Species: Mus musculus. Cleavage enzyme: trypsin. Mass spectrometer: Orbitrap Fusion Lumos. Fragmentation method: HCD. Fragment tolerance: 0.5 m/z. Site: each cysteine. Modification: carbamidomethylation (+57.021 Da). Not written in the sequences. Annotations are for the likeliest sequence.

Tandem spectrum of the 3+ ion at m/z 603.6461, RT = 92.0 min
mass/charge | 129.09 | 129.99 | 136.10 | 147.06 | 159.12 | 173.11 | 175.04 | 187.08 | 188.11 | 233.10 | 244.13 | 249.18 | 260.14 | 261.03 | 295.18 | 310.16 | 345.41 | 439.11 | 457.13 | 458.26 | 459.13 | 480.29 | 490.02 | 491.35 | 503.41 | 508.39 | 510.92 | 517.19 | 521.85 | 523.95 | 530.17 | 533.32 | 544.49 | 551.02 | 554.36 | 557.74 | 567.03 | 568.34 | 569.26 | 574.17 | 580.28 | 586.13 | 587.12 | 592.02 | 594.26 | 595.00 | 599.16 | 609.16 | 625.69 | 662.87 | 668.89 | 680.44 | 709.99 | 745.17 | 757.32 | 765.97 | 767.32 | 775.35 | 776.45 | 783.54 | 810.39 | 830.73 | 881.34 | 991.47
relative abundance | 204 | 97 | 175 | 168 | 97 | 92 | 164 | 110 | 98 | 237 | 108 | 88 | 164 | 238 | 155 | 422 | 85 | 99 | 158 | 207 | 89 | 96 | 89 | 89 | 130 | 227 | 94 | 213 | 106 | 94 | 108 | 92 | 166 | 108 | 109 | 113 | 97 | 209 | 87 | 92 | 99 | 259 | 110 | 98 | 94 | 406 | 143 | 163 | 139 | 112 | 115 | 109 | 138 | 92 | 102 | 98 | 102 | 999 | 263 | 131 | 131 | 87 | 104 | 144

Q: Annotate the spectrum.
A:
175.04	y1+
261.03	b2+
439.11	b4-H2O+
457.13	b4+
521.85	b10++
609.16	y5+
680.44	y6+
767.32	y7+
775.35	y15++
810.39	b7-NH3+
881.34	y9+

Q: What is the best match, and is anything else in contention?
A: {"MEPVKELTGGSATFSVR": "99%"}